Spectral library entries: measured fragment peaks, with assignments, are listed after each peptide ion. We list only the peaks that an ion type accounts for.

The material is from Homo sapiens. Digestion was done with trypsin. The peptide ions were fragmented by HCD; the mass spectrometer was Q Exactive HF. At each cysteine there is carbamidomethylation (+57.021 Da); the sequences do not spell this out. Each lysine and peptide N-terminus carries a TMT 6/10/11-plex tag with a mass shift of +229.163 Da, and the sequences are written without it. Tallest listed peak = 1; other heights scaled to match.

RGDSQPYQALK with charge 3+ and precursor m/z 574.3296
	112.087 / 0.06 = imm R-NH3
	136.076 / 0.11 = imm Y
	230.170 / 1.00 = tag ion
	233.129 / 0.23 = internal PY-CO
	261.123 / 0.09 = internal PY
	279.664 / 0.36 = b3++
	323.179 / 0.11 = b4++
	376.276 / 0.63 = y1
	378.204 / 0.06 = b5-H2O++
	387.209 / 0.37 = b5++
	435.735 / 0.27 = b6++
	489.360 / 0.35 = y2
	517.267 / 0.10 = b7++
	541.293 / 0.13 = b3-NH3
	558.320 / 0.15 = b3
	560.397 / 0.44 = y3
	581.297 / 0.14 = b8++
	628.325 / 0.07 = b4-NH3
	645.352 / 0.14 = b4
	671.428 / 0.24 = y4-NH3
	688.456 / 0.21 = y4
	745.416 / 0.19 = a5
	756.383 / 0.19 = b5-NH3
	773.410 / 0.35 = b5
	851.519 / 0.08 = y5
Assignment confidence: confident

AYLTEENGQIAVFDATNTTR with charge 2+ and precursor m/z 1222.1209
	112.087 / 0.04 = imm R-NH3
	120.081 / 0.05 = imm F
	136.076 / 0.13 = imm Y
	158.092 / 0.07 = y1-NH3
	175.119 / 0.21 = y1
	203.102 / 0.05 = internal TT
	216.098 / 0.06 = internal TN
	230.170 / 1.00 = tag ion
	259.140 / 0.08 = y2-NH3
	273.212 / 0.52 = a1
	276.166 / 0.06 = y2
	300.130 / 0.05 = internal NGQ
	301.207 / 0.86 = b1
	377.214 / 0.04 = y3
	436.275 / 0.33 = a2
	464.271 / 0.89 = b2
	474.231 / 0.09 = y4-NH3
	549.360 / 0.14 = a3
	577.355 / 0.39 = b3
	592.305 / 0.06 = y5
	650.408 / 0.04 = a4
	660.391 / 0.07 = b4-H2O
	663.342 / 0.84 = y6
	678.402 / 0.22 = b4
	778.371 / 0.05 = y7
	779.369 / 0.05 = y7 M+1
	779.449 / 0.07 = a5
	807.445 / 0.28 = b5
	908.492 / 0.07 = a6
	925.437 / 0.15 = y8
	936.491 / 0.13 = b6
	1024.501 / 0.05 = y9
	1050.529 / 0.08 = b7
	1095.541 / 0.09 = y10
	1107.553 / 0.10 = b8
	1208.626 / 0.07 = y11
	1235.609 / 0.15 = b9
	1393.706 / 0.07 = y13
	1507.748 / 0.04 = y14
	1508.751 / 0.05 = y14 M+1
	1636.796 / 0.04 = y15
	1637.794 / 0.07 = y15 M+1
Assignment confidence: confident

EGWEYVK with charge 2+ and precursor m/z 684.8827
	136.076 / 0.06 = imm Y
	159.092 / 0.05 = imm W
	230.170 / 1.00 = tag ion
	331.217 / 0.23 = a1
	359.212 / 0.28 = b1
	373.151 / 0.10 = internal GWE
	376.276 / 0.42 = y1
	388.240 / 0.03 = a2
	416.234 / 0.24 = b2
	457.333 / 0.05 = y2-H2O
	475.344 / 0.22 = y2
	574.319 / 0.26 = a3
	602.315 / 0.22 = b3
	638.408 / 0.22 = y3
	703.361 / 0.16 = a4
	731.356 / 0.50 = b4
	749.439 / 0.03 = y4-H2O
	767.450 / 0.10 = y4
	866.425 / 0.15 = a5
	894.419 / 0.32 = b5
	953.528 / 0.03 = y5
	965.494 / 0.06 = a6
	993.488 / 0.09 = b6
	1010.552 / 0.14 = y6
Assignment confidence: confident